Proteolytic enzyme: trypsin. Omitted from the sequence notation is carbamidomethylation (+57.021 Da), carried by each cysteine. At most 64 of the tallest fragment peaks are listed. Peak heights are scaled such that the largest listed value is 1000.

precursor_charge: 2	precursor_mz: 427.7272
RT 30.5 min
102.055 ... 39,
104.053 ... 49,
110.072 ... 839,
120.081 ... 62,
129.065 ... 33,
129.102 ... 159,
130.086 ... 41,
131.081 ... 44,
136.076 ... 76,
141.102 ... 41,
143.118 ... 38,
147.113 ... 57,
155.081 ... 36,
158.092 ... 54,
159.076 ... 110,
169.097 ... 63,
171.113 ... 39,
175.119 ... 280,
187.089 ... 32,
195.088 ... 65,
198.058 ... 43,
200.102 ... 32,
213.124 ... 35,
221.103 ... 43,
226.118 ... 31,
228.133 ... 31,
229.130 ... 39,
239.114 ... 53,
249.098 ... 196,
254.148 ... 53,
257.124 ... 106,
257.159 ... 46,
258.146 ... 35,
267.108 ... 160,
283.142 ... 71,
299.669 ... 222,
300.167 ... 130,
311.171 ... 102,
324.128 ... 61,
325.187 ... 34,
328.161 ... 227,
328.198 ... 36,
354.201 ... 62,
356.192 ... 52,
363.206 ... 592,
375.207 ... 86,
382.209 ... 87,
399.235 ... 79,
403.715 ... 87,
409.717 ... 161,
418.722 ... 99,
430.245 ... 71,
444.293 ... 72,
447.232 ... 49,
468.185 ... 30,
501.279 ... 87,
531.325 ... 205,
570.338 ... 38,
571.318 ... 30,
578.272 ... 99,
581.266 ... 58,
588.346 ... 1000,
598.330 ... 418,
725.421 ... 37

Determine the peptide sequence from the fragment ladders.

The precursor, m/z 427.7272 with charge state 2+, has neutral mass 853.440 Da.

Reading from the C-terminal end, the y series starts at water plus a proton (19.018):
y1 175.119: +156.101 = R
y ion 444.293: +269.174 = a gap that fits L/I + R (order open)
y ion 531.325: +87.032 = S
y ion 588.346: +57.021 = G
Beyond the last y ion, up to the whole peptide (MH+): 266.10 = a gap that fits E + H (order open)

b ladder from the N-terminus, baseline proton = 1.007:
b2 267.108: +266.101 = a gap that fits E + H (order open)
b3 324.128: +57.020 = G
b5 468.185: +144.057 = a gap that fits G + S (order open)
b6 581.266: +113.081 = L/I
Step from the last b ion to MH+ less water: 255.17 = a gap that fits R + V (order open)

b 468.185 plus y 444.293 differs from the neutral mass plus two protons by 57.02 = G
b 581.266 plus y 175.119 differs from the neutral mass plus two protons by 99.07 = V

Sequence with mass gaps: <266.101>GSGLVR. L = Leu or Ile.

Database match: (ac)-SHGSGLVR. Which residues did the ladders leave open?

(ac)-SH weighs 266.102, for the gap of 266.101.
Total: 853.441 Da calculated, 853.440 Da from the precursor.

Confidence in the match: confident
Ions assigned: [(102.055, "a1"), (110.072, "immonium H"), (143.118, "int. GL-CO"), (158.092, "y1-NH3"), (171.113, "int. GL"), (175.119, "y1"), (195.088, "int. HG"), (239.114, "a2"), (249.098, "b2-H2O"), (257.159, "y2-NH3"), (258.146, "int. SGL"), (267.108, "b2"), (324.128, "b3"), (354.201, "y7-H2O(2+)"), (363.206, "y7(2+)"), (418.722, "precursor-H2O(2+)"), (444.293, "y4"), (468.185, "b5"), (531.325, "y5"), (570.338, "y6-H2O"), (571.318, "y6-NH3"), (581.266, "b6"), (588.346, "y6")]